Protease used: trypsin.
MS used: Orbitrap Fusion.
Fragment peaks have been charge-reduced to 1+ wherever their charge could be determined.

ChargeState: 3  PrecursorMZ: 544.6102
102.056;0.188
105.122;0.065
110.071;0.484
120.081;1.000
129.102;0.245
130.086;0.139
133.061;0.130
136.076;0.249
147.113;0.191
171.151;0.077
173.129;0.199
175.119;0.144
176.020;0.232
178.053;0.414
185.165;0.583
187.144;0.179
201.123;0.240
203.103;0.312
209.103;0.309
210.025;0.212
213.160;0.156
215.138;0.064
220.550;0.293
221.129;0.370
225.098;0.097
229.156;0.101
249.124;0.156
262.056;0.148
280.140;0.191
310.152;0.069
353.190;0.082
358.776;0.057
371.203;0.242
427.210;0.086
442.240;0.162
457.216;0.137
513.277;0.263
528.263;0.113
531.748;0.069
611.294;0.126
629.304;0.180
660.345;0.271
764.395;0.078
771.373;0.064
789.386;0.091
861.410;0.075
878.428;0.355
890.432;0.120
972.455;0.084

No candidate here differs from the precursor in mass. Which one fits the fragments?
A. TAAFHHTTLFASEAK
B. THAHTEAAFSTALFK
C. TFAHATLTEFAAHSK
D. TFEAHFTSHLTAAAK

It is C, TFAHATLTEFAAHSK. Looking at matched b and y ions, we get 2 for A, 2 for B, 10 for C and 2 for D.

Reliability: 0.99
Peaks accounted for: 147.113 is y1, 371.203 is y3, 442.240 is y4, 513.277 is y5, 660.345 is y6, 789.386 is y7, 890.432 is y8, 249.124 is b2, 457.216 is b4, 629.304 is b6, 129.102 is y1-H2O, 130.086 is y1-NH3, 353.190 is y3-H2O, 771.373 is y7-H2O, 611.294 is b6-H2O, 221.129 is a2, 187.144 is internal TL-CO, 209.103 is internal AH, 215.138 is internal TL, 225.098 is internal HS, 280.140 is internal AHA, 310.152 is internal HAT, 427.210 is internal FAHA, 102.056 is imm(E), 110.071 is imm(H), 120.081 is imm(F)